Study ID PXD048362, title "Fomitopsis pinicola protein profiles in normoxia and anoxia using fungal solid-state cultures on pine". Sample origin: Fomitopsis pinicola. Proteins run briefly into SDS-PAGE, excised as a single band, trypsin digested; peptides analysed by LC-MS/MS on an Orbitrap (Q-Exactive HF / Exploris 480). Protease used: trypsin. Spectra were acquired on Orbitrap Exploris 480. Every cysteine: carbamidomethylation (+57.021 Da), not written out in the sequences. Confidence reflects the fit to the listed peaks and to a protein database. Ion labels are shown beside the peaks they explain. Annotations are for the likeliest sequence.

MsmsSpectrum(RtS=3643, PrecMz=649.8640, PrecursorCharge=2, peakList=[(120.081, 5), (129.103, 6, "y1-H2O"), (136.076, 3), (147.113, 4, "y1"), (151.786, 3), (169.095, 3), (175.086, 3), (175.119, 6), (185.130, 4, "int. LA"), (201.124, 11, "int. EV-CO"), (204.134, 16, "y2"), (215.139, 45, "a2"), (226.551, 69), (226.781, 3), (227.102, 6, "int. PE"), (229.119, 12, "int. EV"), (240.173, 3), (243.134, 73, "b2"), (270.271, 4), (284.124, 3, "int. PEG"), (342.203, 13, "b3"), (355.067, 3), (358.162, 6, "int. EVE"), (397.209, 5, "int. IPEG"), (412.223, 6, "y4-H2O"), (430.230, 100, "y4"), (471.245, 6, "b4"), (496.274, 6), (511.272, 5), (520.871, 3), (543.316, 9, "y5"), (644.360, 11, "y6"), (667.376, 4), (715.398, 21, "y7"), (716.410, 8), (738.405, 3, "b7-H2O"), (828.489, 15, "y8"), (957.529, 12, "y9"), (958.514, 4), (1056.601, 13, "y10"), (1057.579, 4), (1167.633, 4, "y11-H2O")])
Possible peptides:
1. IEVELATIPEGK (prob. 99%)
PTMs: none | Molecular formula: C58H99N13O20 | Calculated monoisotopic mass: 1297.7129 Da | Error: +0.4 ppm | Explained intensity: 74% | Bond coverage: 9 of 11 | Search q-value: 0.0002 | Source protein: Cytochrome b-c1 complex subunit Rieske, mitochondrial (FOMPIDRAFT_1022014, S8FT46) | Residues: 157-168 | Observed mass: 1297.713 Da